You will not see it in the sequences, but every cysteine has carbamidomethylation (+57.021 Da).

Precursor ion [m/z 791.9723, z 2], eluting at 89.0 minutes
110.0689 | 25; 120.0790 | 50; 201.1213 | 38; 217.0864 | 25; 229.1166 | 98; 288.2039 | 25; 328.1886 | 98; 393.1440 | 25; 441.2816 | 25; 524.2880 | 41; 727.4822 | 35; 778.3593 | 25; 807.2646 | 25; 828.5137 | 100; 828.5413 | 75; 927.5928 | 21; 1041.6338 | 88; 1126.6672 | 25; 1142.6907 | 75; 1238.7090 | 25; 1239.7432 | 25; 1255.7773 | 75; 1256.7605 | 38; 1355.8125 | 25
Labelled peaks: y2 at 288.2039, y6 at 727.4822, y7 at 828.5413, y8 at 927.5928, y9 at 1041.6338, y10 at 1142.6907, y11 at 1255.7773, b2 at 229.1166, b3 at 328.1886, a2 at 201.1213
Best candidate: DIVLTNVTVVQLLR
Conf.: 99%
Modifications: none
Chemical formula: C71H127N19O21
Calculated mass: 1581.9454 Da
Cleavages seen: 8 of 13
Precursor neutral mass: 1581.930 Da
Residues the ladder does not order: D1-I2, V9-L12, L13-R14

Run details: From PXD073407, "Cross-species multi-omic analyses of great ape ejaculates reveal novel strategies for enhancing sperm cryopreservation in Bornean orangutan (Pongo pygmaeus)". Organisms in this study: Pan troglodytes and Pongo pygmaeus. Sample details: material: sperm cells. The peptides come from proteins digested with trypsin. Instrument = Orbitrap Fusion.